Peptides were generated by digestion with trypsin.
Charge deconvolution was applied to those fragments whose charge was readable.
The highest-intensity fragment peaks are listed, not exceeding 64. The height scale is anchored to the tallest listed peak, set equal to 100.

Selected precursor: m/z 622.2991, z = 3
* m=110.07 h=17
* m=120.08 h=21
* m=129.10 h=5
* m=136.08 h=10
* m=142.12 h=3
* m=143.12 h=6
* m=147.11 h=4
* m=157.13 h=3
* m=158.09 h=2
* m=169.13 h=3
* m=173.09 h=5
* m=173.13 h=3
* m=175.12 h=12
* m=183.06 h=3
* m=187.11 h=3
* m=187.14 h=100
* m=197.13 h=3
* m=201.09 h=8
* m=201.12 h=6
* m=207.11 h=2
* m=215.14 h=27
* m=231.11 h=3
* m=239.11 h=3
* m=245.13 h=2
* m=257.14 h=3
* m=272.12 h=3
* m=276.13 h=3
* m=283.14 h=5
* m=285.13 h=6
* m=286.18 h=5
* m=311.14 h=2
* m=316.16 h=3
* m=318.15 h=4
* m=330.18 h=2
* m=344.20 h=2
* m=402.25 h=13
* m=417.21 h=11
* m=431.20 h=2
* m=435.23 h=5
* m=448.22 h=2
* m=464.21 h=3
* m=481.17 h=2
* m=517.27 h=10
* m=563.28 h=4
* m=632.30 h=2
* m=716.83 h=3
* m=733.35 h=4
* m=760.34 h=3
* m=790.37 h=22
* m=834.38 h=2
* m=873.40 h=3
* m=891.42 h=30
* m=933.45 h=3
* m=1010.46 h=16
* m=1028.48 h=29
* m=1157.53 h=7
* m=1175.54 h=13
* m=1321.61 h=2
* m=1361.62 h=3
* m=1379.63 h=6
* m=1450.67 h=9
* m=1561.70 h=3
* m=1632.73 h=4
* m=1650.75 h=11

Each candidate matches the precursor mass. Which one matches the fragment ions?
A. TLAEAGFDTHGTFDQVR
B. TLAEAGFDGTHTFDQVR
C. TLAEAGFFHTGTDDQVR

Selected: C, TLAEAGFFHTGTDDQVR. Series b and y, matched ions: 10 for A, 10 for B and 14 for C.

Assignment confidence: almost certain, 99%
Annotation: 110.07 immonium H | 120.08 immonium F | 158.09 y1-17 | 173.09 int. AE-28 | 175.12 y1 | 187.14 a2 | 197.13 b2-18 | 201.09 int. AE | 215.14 b2 | 239.11 int. HT | 257.14 int. FH-28 | 272.12 int. AEA | 276.13 int. AGF | 285.13 int. FH | 286.18 b3 | 402.25 y3 | 517.27 y4 | 632.30 y5 | 716.83 y13-18^2+ | 733.35 y6 | 790.37 y7 | 873.40 y8-18 | 891.42 y8 | 1010.46 y9-18 | 1028.48 y9 | 1157.53 y10-18 | 1175.54 y10 | 1361.62 y12-18 | 1379.63 y12 | 1450.67 y13 | 1561.70 y14-18 | 1632.73 y15-18 | 1650.75 y15